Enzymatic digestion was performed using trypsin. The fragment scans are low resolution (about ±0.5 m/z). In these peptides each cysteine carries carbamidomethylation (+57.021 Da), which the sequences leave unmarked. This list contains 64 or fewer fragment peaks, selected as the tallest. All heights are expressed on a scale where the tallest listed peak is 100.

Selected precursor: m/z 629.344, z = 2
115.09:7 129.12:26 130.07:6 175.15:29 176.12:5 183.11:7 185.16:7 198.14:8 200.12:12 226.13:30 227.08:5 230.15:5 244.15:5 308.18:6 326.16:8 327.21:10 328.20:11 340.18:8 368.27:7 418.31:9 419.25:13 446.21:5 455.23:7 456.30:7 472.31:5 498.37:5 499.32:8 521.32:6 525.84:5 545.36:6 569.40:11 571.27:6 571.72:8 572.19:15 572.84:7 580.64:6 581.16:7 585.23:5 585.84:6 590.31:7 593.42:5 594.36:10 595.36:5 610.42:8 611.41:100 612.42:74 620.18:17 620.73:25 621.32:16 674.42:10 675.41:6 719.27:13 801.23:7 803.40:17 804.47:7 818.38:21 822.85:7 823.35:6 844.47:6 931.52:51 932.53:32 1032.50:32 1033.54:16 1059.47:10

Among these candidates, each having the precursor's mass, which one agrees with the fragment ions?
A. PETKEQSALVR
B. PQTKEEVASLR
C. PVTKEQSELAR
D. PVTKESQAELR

B, i.e. PQTKEEVASLR.

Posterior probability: 99%
Peak labels: 175.15 = y1, 446.21 = y4, 545.36 = y5, 674.42 = y6, 803.40 = y7, 931.52 = y8, 1032.50 = y9, 226.13 = b2, 327.21 = b3, 455.23 = b4, 198.14 = a2, 620.18 = precursor-H2O²⁺, 675.41 = y6 iso1, 804.47 = y7 iso1, 932.53 = y8 iso1, 1033.54 = y9 iso1